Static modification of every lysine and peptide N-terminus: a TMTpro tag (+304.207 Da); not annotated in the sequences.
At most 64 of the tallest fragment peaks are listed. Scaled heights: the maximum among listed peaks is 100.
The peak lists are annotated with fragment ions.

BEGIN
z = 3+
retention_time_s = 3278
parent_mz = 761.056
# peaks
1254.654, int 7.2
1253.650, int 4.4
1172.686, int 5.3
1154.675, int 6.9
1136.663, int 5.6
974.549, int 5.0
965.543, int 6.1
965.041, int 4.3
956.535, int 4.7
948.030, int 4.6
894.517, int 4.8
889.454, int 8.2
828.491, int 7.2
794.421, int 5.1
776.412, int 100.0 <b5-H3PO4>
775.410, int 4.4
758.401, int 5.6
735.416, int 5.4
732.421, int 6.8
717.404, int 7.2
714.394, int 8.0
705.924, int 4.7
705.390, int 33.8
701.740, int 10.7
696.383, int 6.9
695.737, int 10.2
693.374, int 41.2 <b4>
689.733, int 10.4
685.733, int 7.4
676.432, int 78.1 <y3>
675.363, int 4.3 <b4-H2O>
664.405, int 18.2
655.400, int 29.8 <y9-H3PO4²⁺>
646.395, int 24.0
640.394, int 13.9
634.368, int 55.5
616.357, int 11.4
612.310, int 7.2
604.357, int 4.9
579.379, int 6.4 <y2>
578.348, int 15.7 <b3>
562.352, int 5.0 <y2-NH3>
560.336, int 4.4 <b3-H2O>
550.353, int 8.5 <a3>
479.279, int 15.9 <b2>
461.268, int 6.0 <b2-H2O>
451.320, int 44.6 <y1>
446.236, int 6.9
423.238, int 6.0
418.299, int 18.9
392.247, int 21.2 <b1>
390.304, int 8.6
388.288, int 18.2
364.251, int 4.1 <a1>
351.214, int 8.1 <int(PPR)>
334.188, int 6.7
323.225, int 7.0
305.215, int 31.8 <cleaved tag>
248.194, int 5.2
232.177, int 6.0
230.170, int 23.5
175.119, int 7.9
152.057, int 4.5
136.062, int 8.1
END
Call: SSVDT[Phospho]PPRLST[Phospho]PQK
Posterior probability: 50%
Other candidates: SSVDTPPRLS[Phospho]T[Phospho]PQK 25%; SSVDT[Phospho]PPRLS[Phospho]TPQK 20%
Protein: Male-specific lethal 1 homolog (Msl1, Q6PDM1); Neutral mass: 2280.146 Da

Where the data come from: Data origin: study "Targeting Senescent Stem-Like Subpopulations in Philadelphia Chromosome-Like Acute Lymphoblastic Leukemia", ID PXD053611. The material is from Mus musculus. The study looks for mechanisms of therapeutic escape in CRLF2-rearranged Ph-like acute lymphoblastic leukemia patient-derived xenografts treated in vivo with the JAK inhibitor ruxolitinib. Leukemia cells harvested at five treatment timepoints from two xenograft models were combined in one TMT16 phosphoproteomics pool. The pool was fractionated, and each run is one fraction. Conditions of this sample: run type: fraction series; material: leukemia cells from xenograft; health: CRLF2-rearranged Ph-like B-cell acute lymphoblastic leukemia; treatment: ruxolitinib in vivo; extract: TiO2 phosphopeptide enrichment; mixed channels: ruxolitinib 0, 3, 7, 28, 56 days in two xenograft models; fraction: 9. Protease for the digest: trypsin. Spectra were acquired by HCD fragmentation; the instrument was Q Exactive HF.